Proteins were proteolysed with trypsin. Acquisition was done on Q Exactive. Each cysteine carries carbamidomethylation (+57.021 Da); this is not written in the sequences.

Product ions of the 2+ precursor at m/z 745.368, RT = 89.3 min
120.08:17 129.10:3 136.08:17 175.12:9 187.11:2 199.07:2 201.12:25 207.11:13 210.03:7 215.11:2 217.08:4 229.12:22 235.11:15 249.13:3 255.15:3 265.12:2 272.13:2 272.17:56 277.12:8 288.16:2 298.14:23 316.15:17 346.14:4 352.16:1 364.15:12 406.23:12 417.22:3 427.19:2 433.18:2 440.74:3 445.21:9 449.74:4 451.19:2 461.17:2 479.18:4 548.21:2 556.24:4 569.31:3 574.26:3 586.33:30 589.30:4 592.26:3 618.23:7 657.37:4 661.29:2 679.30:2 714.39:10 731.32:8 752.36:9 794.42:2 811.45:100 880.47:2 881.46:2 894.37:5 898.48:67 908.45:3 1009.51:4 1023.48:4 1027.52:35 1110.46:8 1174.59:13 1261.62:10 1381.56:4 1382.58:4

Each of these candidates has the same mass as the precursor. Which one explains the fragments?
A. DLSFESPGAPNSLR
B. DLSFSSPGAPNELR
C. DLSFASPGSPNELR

A
Compare the matched b and y ions: 15 for A, 6 for B and 6 for C.

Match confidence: firm
Ions assigned:
175.12,y1+
586.33,y5+
657.37,y6+
714.39,y7+
811.45,y8+
406.23,y8++
898.48,y9+
449.74,y9++
1027.52,y10+
1174.59,y11+
1261.62,y12+
229.12,b2+
316.15,b3+
592.26,b5+
679.30,b6+
569.31,y5-NH3+
794.42,y8-NH3+
880.47,y9-H2O+
881.46,y9-NH3+
440.74,y9-H2O++
1009.51,y10-H2O+
298.14,b3-H2O+
445.21,b4-H2O+
574.26,b5-H2O+
661.29,b6-H2O+
201.12,a2+
288.16,a3+
199.07,internal ES-H2O
207.11,internal SF-CO
217.08,internal ES
235.11,internal SF
249.13,internal FE-CO
277.12,internal FE
346.14,internal SFE-H2O
364.15,internal SFE
451.19,internal SFES
120.08,imm F
Likely also present: ADRCDIYTDVDGVYTTDPR (3+, m/z 744.67): y2+ 272.17, y5+ 589.30, b5+ 618.23, b6+ 731.32, y6+ 752.36, y8+ 908.45, y9+ 1023.48, b9+ 1110.46